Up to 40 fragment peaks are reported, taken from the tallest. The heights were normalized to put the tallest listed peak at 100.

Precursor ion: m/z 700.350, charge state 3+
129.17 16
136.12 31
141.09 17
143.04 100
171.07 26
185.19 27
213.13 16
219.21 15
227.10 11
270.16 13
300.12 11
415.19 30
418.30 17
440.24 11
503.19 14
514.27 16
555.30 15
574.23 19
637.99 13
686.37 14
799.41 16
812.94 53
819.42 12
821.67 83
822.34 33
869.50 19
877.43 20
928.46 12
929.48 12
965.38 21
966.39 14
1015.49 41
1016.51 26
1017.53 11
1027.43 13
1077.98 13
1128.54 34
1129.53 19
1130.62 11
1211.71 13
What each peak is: y4 = 418.30; y5 +H = 555.30; y6 +M = 686.37; y7 +L = 799.41; y8 +E = 928.46; y9 +S = 1015.49; y10 +L = 1128.54; y15++ = 821.67; y18++ +GTE = 965.38; b2 +GI = 171.07; y1-H2O = 129.17; b5-H2O = 440.24; a2 = 143.04; y9 isotope = 1016.51; y10 isotope = 1129.53
Peptide candidates: {"GIGTEPDSDVLSELMHSLAK": "45%", "GIGTEPDSDVLSEIMHSLAK": "45%"}
The sequence fits with Ile and with Leu.
Measured neutral mass: 2098.028 Da

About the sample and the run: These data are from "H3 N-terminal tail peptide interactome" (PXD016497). The biological source of the sample is Xenopus laevis. Recorded for this sample: material: egg extract; extract: biotinylated H3.3 N-terminal tail peptide pull-down, streptavidin beads. Digested with trypsin. Peptides were fragmented with HCD and the spectra were recorded on Orbitrap Fusion. Low-resolution MS/MS; allow 0.5 m/z on fragment masses.